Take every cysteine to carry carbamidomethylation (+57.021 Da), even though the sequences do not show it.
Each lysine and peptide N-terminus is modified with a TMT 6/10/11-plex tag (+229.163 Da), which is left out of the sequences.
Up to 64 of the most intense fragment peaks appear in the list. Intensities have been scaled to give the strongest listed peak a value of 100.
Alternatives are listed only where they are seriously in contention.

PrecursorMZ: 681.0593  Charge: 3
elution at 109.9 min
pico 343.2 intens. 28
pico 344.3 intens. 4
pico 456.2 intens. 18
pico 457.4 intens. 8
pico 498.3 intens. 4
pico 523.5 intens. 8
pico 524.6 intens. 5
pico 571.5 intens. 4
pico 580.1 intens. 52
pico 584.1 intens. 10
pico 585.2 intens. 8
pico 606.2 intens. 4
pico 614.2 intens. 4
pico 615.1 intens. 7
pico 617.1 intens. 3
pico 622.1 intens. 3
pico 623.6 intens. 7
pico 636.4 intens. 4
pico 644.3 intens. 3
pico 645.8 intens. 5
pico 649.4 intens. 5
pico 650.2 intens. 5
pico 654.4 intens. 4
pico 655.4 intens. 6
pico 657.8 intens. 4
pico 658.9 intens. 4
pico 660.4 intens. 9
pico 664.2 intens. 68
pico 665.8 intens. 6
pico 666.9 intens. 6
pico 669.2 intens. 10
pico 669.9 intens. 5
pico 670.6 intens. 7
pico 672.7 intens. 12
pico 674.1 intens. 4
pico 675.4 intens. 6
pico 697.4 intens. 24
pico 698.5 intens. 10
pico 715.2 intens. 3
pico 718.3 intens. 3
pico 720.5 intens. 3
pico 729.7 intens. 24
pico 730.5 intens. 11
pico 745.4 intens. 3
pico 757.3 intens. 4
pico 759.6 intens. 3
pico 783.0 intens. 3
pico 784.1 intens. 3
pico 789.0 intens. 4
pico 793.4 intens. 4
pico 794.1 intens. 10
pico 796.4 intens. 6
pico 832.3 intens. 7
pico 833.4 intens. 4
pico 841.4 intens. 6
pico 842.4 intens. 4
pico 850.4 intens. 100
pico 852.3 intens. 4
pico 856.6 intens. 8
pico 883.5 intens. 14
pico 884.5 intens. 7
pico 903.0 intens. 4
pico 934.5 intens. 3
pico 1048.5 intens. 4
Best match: SSAAALSNNLSVLQLPAR [99%]
PTMs: only the fixed ones
Molecular formula: C85[13C]4H154N25[15N]O28
Calculated mass: 2040.1530 Da
Bonds covered: 7 of 17
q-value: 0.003
Protein match: WD repeat-containing protein 54 (Wdr54, Q9R0D8)
Location: 12-29
Organism: Mus musculus
Neutral mass: 2040.156 Da
Stretches of unproven order: S1-N9, P16-R18
Fragment ions: 343.2 y3 | 456.2 y4 | 523.5 b9(2+) | 580.1 b10(2+) | 664.2 b12-H2O(2+) | 672.7 b12(2+) | 697.4 y6 | 698.5 y6 M+1 | 729.7 b13(2+) | 793.4 b14(2+) | 796.4 y7 | 850.4 b15(2+) | 883.5 y8 | 884.5 y8 M+1

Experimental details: Organisms in this study: Homo sapiens and Mus musculus. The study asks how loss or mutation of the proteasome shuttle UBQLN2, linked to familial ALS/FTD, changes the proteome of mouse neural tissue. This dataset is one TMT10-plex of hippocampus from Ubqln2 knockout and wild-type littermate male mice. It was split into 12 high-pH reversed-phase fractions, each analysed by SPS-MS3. The sample: material: hippocampus; tmt channels: Ubqln2 knockout and wild type littermates mixed; method: TMT10-plex SPS-MS3, Orbitrap Fusion; fraction: 2. The digesting enzyme was trypsin. For these spectra the fragmentation method was CID. Fragment masses are of low resolution, good to about 0.5 m/z.